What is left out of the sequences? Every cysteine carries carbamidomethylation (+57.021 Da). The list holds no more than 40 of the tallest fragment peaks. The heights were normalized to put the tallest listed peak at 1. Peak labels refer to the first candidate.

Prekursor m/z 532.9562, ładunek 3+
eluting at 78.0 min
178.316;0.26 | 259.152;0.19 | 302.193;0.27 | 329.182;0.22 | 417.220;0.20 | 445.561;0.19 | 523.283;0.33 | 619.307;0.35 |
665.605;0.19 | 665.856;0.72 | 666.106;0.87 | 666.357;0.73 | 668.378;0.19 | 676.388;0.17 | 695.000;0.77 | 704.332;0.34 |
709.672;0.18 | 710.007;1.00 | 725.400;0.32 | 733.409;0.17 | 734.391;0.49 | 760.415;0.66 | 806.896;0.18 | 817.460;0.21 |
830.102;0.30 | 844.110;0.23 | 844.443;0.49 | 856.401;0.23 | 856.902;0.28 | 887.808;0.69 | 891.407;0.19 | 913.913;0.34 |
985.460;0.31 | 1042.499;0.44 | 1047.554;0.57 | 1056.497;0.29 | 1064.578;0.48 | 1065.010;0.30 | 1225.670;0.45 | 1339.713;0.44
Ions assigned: z3 = 259.152; z13^2 = 668.378; y13^2 = 676.388; z14^2 = 725.400; y14^2 = 733.409; c14^2 = 734.391; c7 = 817.460; c11 = 1225.670; c12 = 1339.713
Proposed sequence: MNLTQLVLASHNAGK [very likely, 90%]
Modifications: none; Chemical formula: C68H117N21O21S; Precursor error: +0.9 ppm; Share of listed intensity explained: 17%; Bond coverage: 6 of 14; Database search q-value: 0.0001; Measured neutral mass: 1595.847 Da

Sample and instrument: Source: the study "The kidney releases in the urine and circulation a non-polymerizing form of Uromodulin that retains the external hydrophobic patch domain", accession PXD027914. Conditions of this sample: organism: Homo sapiens; method: Orbitrap Fusion Lumos, trypsin digest, EThcD. Digestion protease: trypsin. Fragmentation used: EThcD.